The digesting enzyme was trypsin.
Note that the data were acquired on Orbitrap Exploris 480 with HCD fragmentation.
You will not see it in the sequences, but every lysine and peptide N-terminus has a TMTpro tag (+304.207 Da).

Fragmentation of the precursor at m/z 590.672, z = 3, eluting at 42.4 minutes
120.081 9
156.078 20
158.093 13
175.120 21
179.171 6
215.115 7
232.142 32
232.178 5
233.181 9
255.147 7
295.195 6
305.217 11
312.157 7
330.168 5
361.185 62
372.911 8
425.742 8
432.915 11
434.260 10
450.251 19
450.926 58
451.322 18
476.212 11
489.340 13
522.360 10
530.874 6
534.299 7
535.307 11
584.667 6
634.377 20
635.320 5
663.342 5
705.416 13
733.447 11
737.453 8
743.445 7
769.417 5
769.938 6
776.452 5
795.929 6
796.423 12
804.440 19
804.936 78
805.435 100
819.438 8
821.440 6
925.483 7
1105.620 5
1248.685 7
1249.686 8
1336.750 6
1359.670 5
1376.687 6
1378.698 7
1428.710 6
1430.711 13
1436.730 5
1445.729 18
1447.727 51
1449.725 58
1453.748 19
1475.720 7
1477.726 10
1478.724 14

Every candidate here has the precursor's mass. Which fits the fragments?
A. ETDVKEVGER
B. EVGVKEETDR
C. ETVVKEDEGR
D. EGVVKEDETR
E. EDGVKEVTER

Option C. For the b and y ions, the match counts are 6 for A, 3 for B, 11 for C, 3 for D and 3 for E.

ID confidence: almost certain
Peaks accounted for:
y1-NH3 158.093
y1 175.120
y2-NH3 215.115
y2 232.142
cleaved tag 305.217
y3 361.185
b1 434.260
y4 476.212
b2 535.307
precursor-H2O+++ 584.667
b3 634.377
b7++ 705.416
b4 733.447
b8++ 769.938
int. VKED 776.452
y9 1336.750